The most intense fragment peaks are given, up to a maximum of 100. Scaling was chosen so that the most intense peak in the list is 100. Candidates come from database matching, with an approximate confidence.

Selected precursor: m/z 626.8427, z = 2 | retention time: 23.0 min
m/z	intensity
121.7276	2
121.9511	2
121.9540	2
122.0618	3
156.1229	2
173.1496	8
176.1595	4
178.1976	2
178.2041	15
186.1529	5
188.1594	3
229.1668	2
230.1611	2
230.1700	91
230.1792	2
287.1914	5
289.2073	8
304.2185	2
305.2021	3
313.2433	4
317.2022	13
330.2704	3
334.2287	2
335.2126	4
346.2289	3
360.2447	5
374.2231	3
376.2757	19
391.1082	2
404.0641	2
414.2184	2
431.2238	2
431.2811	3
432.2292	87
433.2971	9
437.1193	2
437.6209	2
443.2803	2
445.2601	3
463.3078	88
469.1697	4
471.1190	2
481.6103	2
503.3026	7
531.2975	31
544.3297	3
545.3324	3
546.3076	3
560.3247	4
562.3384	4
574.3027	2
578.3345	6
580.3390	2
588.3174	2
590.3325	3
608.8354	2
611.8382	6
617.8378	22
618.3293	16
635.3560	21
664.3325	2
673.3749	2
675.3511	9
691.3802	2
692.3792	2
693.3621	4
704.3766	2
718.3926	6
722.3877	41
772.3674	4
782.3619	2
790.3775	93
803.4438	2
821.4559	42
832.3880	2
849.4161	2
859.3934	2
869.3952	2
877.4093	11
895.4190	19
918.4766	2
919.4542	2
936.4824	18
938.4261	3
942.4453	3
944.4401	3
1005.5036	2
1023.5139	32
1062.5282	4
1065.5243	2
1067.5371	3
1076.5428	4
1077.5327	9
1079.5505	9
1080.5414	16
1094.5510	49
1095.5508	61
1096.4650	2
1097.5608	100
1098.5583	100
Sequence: [+229.1629]-SDVSGDSK[+229.1629] (high)
Monoisotopic mass: 1251.6712 Da | Matched intensity: 52% | Neutral mass: 1251.671 Da
Matched peaks: {"230.1700": "tag ion", "289.2073": "a(1)", "317.2022": "b(1)", "376.2757": "y(1)", "414.2184": "b(2)-18", "432.2292": "b(2)", "463.3078": "y(2)", "503.3026": "a(3)", "531.2975": "b(3)", "560.3247": "y(3)-18", "578.3345": "y(3)", "590.3325": "a(4)", "617.8378": "precursor-18^2+", "618.3293": "b(4)", "635.3560": "y(4)", "675.3511": "b(5)", "704.3766": "y(5)-18", "722.3877": "y(5)", "772.3674": "b(6)-18", "790.3775": "b(6)", "803.4438": "y(6)-18", "821.4559": "y(6)", "849.4161": "a(7)", "859.3934": "b(7)-18", "877.4093": "b(7)", "918.4766": "y(7)-18", "919.4542": "y(7)-17", "936.4824": "y(7)"}

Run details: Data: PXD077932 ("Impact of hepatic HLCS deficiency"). Organism: Mus musculus. The sample: run type: fraction series; material: liver; genotype: Hlcs floxed; time: 24 h fasted; tmt mix: eGFP-injected control and iCre-injected Hlcs liver knockout; fraction: 22. The digesting enzyme was trypsin. Fragmentation was carried out by HCD, with Orbitrap Fusion Lumos as the instrument.